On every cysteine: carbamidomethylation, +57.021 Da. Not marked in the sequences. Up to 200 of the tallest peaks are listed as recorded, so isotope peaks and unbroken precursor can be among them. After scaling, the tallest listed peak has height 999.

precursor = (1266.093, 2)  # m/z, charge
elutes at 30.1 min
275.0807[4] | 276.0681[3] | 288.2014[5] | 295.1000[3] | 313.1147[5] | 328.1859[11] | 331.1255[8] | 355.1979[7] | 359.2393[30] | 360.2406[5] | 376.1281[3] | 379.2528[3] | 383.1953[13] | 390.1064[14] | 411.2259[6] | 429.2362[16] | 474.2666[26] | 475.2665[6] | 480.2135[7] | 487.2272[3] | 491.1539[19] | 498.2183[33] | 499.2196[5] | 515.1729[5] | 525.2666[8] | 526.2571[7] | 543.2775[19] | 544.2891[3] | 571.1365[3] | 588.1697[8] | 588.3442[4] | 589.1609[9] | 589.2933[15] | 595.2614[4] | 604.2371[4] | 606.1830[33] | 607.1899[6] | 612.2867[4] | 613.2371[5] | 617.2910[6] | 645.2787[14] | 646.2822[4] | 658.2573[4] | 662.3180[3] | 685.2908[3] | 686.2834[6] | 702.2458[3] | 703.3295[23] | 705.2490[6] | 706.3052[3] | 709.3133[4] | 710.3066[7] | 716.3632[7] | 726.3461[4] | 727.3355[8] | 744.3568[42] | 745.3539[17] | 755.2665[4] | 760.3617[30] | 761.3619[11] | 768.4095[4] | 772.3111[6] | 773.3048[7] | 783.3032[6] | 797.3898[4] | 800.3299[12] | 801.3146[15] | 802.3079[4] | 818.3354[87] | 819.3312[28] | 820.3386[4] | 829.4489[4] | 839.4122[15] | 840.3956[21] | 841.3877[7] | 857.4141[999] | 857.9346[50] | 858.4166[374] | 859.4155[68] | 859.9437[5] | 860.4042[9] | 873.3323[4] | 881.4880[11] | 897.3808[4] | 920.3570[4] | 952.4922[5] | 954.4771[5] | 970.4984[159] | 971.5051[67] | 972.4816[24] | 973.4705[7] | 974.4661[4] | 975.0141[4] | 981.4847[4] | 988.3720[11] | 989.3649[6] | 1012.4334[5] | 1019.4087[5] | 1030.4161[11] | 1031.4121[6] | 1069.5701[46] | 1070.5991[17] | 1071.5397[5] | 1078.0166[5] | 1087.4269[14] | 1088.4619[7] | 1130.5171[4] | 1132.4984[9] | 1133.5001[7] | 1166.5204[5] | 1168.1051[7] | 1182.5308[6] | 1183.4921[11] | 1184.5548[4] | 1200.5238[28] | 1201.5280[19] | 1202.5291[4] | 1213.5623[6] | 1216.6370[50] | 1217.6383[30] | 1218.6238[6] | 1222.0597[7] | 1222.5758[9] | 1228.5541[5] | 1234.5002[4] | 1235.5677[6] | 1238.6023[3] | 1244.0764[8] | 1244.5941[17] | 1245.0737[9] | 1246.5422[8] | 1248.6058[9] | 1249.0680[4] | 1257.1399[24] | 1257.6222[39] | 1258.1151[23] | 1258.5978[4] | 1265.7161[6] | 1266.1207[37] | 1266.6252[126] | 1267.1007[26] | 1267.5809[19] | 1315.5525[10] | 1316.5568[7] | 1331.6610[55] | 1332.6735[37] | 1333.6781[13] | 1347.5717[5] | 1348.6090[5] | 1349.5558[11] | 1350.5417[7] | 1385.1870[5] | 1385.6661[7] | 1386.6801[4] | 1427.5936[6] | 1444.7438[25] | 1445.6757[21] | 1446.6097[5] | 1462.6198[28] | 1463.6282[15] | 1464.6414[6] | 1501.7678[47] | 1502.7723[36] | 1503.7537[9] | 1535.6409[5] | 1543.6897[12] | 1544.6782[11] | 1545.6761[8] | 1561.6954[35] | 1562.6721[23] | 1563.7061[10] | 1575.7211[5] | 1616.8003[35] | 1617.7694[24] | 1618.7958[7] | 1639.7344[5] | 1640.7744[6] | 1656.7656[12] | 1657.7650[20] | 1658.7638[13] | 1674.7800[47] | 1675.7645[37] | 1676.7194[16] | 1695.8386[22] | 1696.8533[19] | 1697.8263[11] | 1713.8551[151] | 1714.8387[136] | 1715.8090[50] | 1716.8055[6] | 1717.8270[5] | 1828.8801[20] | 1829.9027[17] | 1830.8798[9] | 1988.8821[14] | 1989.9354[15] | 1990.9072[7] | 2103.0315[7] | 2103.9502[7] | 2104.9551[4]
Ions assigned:
y2 +IR: 288.2014
y3 +A: 359.2393
y4 +D: 474.2666
y5 +D: 589.2933
y6 +N: 703.3295
y7 +G: 760.3617
y8 +P: 857.4141
y9 +I: 970.4984
y10 +V: 1069.5701
y11 +F: 1216.6370
y12 +D: 1331.6610
y13 +I: 1444.7438
y14 +G: 1501.7678
y15 +D: 1616.8003
y16 +P: 1713.8551
y17 +D: 1828.8801
y18 +C: 1988.8821
b3 +LVD: 328.1859
b4 +T: 429.2362
b5 +N: 543.2775
b7 +CD: 818.3354
b9 +PD: 1030.4161
b10 +G: 1087.4269
b11 +I: 1200.5238
b12 +D: 1315.5525
b13 +F: 1462.6198
b14 +V: 1561.6954
b15 +I: 1674.7800
y8-18: 839.4122
y8-17: 840.3956
y9-18: 952.4922
y16-18: 1695.8386
b4-18: 411.2259
b5-18: 525.2666
b5-17: 526.2571
b6-18: 685.2908
b6-17: 686.2834
b7-18: 800.3299
b7-17: 801.3146
b8-18: 897.3808
b11-17: 1183.4921
b14-18: 1543.6897
b15-18: 1656.7656
b15-17: 1657.7650
internal-NC: 275.0807
internal-CD: 276.0681
internal-DTN-18: 313.1147
internal-DTN: 331.1255
internal-TNC: 376.1281
internal-PDGI: 383.1953
internal-NCD: 390.1064
internal-DTNC: 491.1539
internal-PDGID: 498.2183
y3 isotope: 360.2406
y4 isotope: 475.2665
internal-PDGID isotope: 499.2196
y7 isotope: 761.3619
b7 isotope: 819.3312
b7 2nd isotope: 820.3386
y8 isotope: 858.4166
y8 2nd isotope: 859.4155
y9 isotope: 971.5051
b9 isotope: 1031.4121
b11 isotope: 1201.5280
b11 2nd isotope: 1202.5291
y11 isotope: 1217.6383
b12 isotope: 1316.5568
y12 isotope: 1332.6735
y12 2nd isotope: 1333.6781
b13 isotope: 1463.6282
b13 2nd isotope: 1464.6414
y14 isotope: 1502.7723
b15-17 isotope: 1658.7638
y16-18 isotope: 1696.8533
Possible sequences:
#1 LVDTNCDPDGIDFVIPGNDDAIR	very strong
Formula: C107H167N29O40S
Backbone bonds with an ion: 19 of 22
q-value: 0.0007
Species: Myxococcus xanthus
Order taken from the database: L1-D3, I22-R23

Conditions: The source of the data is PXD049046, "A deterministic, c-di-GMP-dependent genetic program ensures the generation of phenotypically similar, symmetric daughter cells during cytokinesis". The specimen is from Myxococcus xanthus. Sample details: material: cells; treatment: biotin 100 µM and cephalexin 35 µg/ml; time: 4 h; medium: 1% CTT liquid medium; extract: streptavidin enrichment of biotinylated proteins, on-bead tryptic digest. Digestion: trypsin. Spectra were acquired by HCD fragmentation; the instrument was Orbitrap Exploris 480.